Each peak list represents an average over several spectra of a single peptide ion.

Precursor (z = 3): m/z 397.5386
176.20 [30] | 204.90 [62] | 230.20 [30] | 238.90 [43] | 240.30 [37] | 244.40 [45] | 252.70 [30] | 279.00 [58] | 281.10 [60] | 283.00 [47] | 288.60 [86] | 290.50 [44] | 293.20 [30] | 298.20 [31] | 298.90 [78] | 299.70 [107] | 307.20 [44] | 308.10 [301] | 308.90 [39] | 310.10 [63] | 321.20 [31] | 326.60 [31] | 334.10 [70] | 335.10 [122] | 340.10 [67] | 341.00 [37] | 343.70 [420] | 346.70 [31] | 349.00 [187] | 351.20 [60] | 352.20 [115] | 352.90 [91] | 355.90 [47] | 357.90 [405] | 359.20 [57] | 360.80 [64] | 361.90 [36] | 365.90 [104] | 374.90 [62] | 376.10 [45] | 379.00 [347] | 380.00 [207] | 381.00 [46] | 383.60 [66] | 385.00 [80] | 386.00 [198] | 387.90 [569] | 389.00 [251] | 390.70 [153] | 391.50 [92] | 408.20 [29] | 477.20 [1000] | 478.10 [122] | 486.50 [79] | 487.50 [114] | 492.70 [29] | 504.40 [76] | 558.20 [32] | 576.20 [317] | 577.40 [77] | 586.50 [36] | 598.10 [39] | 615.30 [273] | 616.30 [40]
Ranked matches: {"KTEQQVSNEK": 0.95}
Modified residues: none; Chemical formula: C48H83N15O20; Theoretical neutral mass: 1189.5939 Da; Bond coverage: 5 of 9; Protein: Ribosome biogenesis protein enp2 homolog (enp2, O74879); Organism: Schizosaccharomyces pombe
Fragment assignments: y4 477.20, y5 576.20, y5^2 288.60, y6^2 352.90, b2 230.20, b3 359.20, b5 615.30, b5^2 308.10, b6^2 357.90, y4 iso1 478.10, b5 iso1 616.30

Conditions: Taxon: Schizosaccharomyces pombe. Fragmented using CID. Fragment m/z values are accurate only to about 0.5.